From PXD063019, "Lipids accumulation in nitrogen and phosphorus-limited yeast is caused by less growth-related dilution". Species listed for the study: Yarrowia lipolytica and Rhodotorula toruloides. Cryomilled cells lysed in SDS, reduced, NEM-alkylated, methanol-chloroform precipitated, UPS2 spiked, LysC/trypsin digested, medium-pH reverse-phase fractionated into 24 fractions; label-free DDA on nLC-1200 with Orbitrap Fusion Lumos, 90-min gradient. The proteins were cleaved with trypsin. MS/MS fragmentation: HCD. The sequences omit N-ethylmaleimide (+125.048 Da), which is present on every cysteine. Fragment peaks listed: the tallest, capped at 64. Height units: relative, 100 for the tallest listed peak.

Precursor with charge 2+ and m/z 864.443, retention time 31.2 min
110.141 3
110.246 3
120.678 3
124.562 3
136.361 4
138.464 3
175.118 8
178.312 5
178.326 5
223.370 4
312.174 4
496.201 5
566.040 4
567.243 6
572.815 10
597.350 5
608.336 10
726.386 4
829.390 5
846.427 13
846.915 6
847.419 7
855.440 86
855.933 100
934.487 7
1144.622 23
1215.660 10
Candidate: QPATDAPLAHETAIHR [90%]
Mods: none
Elemental formula: C74H118N24O24
Calculated monoisotopic mass: 1726.8751 Da
Matched intensity: 87%
Bonds covered: 7 of 15
Residues whose order the peaks leave open: Q1-D5, P7-L8, A9-H10, T12-I14
Fragment ions: 175.118 [y1]; 312.174 [y2]; 597.350 [y5]; 726.386 [y6]; 934.487 [y8]; 1144.622 [y10]; 572.815 [y10++]; 1215.660 [y11]; 608.336 [y11++]; 846.427 [y7-NH3]; 496.201 [b5-NH3]; 567.243 [b6-NH3]; 847.419 [b9-H2O]; 855.440 [precursor-H2O++]; 855.933 [precursor-NH3++]